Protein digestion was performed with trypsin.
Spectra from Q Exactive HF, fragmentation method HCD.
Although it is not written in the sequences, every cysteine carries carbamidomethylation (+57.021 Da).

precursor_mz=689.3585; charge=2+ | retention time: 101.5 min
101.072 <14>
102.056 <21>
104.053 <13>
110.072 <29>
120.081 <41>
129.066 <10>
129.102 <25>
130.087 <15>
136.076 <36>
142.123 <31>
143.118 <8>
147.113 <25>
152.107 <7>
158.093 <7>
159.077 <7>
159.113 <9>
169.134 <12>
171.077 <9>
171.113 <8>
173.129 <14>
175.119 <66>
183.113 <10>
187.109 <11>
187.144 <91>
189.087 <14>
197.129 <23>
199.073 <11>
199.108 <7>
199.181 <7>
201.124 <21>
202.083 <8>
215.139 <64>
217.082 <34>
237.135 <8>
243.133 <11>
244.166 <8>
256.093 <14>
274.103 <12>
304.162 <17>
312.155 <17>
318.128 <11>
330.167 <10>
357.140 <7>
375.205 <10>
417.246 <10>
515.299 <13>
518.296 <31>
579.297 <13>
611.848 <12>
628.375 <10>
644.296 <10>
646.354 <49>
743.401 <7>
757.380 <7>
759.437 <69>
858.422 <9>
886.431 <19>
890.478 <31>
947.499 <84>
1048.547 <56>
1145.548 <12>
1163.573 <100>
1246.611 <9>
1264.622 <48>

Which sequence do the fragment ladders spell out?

The precursor is at m/z 689.3585, its charge is 2+, and its neutral mass is 1376.702 Da.

y ladder (C-terminus first), start = water + proton (19.018):
y1 175.119: +156.101 = R
y2 304.162: +129.043 = E
y3 417.246: +113.084 = L/I
y4 518.296: +101.050 = T
y5 646.354: +128.058 = Q
y6 759.437: +113.083 = L/I
y7 890.478: +131.041 = M
y8 947.499: +57.021 = G
y9 1048.547: +101.048 = T
y10 1163.573: +115.026 = D
y11 1264.622: +101.049 = T
Last y -> MH+ (whole peptide): 113.09 = L/I

The b-ion series, read from the N-terminus, with a start of 1.007 (one proton):
b2 215.139: +214.132 = a gap (could be L/I + T, in either order)
b3 330.167: +115.028 = D

ITDTGMLQTIER, calculated mass 1376.697 Da, is the peptide that was matched. Note that the steps do not separate L from I.

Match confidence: 99%
Ions assigned: 1163.573 [y10], 187.144 [a2], 947.499 [y8], 759.437 [y6], 175.119 [y1], 215.139 [b2], 1048.547 [y9], 646.354 [y5], 1264.622 [y11], 217.082 [internal-TD], 518.296 [y4], 890.478 [y7], 197.129 [b2-H2O], 102.056 [imm. E], 304.162 [y2], 312.155 [b3-H2O], 101.072 [imm. Q], 189.087 [internal-TD-CO], 256.093 [internal-DTG-H2O], 104.053 [imm. M], 274.103 [internal-DTG], 243.133 [internal-IE], 199.073 [internal-TD-H2O], 318.128 [internal-TDT], 417.246 [y3], 330.167 [b3], 1246.611 [y11-H2O], 159.077 [internal-TG], 158.093 [y1-NH3]